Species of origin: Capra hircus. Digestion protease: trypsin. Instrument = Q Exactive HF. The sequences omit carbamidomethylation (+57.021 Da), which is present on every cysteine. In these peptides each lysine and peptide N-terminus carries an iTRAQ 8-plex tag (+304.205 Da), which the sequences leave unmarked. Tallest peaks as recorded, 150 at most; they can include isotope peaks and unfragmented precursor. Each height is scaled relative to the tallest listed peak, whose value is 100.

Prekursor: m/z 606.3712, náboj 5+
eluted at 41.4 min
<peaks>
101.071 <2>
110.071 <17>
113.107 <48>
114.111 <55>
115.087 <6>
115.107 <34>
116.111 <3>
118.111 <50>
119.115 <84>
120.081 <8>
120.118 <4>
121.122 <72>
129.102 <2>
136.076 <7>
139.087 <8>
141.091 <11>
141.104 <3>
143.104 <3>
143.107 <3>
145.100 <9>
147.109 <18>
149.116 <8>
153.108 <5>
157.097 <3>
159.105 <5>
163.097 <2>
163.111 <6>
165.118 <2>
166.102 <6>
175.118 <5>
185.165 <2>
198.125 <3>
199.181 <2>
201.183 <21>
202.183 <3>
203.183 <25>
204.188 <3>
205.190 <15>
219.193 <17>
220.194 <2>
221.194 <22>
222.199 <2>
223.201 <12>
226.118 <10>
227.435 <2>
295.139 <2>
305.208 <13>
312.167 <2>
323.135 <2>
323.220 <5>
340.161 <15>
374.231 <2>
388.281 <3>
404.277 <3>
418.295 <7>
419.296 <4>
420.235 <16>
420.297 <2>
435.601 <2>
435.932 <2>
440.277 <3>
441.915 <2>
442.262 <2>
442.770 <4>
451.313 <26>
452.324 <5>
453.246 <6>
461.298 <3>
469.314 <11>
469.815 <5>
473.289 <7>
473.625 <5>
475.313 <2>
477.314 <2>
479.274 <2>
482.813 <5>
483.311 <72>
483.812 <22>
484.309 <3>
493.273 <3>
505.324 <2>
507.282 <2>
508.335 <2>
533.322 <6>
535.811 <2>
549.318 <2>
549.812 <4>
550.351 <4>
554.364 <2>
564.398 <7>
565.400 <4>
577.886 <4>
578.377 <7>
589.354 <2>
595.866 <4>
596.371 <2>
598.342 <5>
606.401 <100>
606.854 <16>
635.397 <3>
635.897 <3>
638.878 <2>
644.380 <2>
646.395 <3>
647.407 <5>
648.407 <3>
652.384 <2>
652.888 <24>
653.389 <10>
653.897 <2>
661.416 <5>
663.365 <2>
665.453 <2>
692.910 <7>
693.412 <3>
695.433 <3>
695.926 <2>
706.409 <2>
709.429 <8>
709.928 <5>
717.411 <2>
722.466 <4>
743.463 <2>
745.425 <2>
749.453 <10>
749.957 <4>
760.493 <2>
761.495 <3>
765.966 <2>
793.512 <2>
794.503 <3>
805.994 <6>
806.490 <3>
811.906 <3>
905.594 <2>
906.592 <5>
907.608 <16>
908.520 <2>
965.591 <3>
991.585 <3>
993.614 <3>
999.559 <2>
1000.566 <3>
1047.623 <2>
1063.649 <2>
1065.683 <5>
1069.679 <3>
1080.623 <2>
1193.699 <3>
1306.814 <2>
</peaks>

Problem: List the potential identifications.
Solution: DLKPQNLLIDDKGTIK, probability 0.99

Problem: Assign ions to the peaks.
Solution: y1 = 451.313 | y2 = 564.398 | y4 = 722.466 | y5 2+ = 577.886 | y6 2+ = 635.397 | y7 2+ = 692.910 | y8 2+ = 749.453 | y9 2+ = 805.994 | b1 = 420.235 | b2 = 533.322 | b3 2+ = 483.311 | b5 2+ = 595.866 | b6 2+ = 652.888 | b7 2+ = 709.429 | b8 2+ = 765.966 | b6-NH3 2+ = 644.380 | a2 = 505.324 | PQN internal = 340.161 | Imm-Q = 101.071 | cleaved tag = 305.208 | reporter ion = 113.107 | reporter ion = 114.111 | reporter ion = 115.107 | reporter ion = 116.111 | reporter ion = 118.111 | reporter ion = 119.115 | reporter ion = 120.118 | reporter ion = 121.122 | b3 2+ isotope = 483.812 | b3 2+ 2nd isotope = 484.309 | y2 isotope = 565.400 | b5 2+ isotope = 596.371 | y6 2+ isotope = 635.897 | b6 2+ isotope = 653.389 | b6 2+ 2nd isotope = 653.897 | y7 2+ isotope = 693.412 | b7 2+ isotope = 709.928 | y8 2+ isotope = 749.957 | y9 2+ isotope = 806.490

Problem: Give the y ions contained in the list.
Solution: y1, y2, y4, y5, y6, y7, y8 and y9.